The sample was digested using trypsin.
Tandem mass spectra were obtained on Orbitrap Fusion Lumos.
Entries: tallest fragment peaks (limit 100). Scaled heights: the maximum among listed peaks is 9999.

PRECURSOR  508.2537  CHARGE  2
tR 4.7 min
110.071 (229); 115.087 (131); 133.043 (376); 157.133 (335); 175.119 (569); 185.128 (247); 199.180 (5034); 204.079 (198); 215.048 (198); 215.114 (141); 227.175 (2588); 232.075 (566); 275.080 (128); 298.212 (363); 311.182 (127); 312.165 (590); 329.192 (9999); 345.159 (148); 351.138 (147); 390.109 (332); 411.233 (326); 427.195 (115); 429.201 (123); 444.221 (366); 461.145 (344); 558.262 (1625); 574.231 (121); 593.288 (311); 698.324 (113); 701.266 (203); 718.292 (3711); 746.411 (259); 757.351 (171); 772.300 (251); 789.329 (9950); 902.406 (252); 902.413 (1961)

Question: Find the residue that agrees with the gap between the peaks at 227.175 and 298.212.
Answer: Delta = 71.037; match: alanine (A) (residue mass 71.037).

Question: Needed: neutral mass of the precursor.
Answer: A neutral mass of 1014.493 Da follows from (m/z − 1.00728) × 2.

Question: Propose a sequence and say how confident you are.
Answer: ILAC[+57.0215]NDPGR - confident

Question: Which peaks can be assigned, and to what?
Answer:
m/z 175.119: y1
m/z 329.192: y3
m/z 444.221: y4
m/z 558.262: y5
m/z 718.292: y6
m/z 789.329: y7
m/z 902.413: y8
m/z 227.175: b2
m/z 298.212: b3
m/z 215.114: y2-NH3
m/z 311.182: y3-H2O
m/z 312.165: y3-NH3
m/z 427.195: y4-NH3
m/z 701.266: y6-NH3
m/z 351.138: y6-NH3 2+
m/z 772.300: y7-NH3
m/z 199.180: a2
m/z 157.133: int. LA-CO
m/z 185.128: int. LA
m/z 204.079: int. AC[+57.0215]-CO
m/z 232.075: int. AC[+57.0215]
m/z 275.080: int. C[+57.0215]N
m/z 345.159: int. LAC[+57.0215]
m/z 390.109: int. C[+57.0215]ND
m/z 461.145: int. AC[+57.0215]ND
m/z 133.043: C(cam) immonium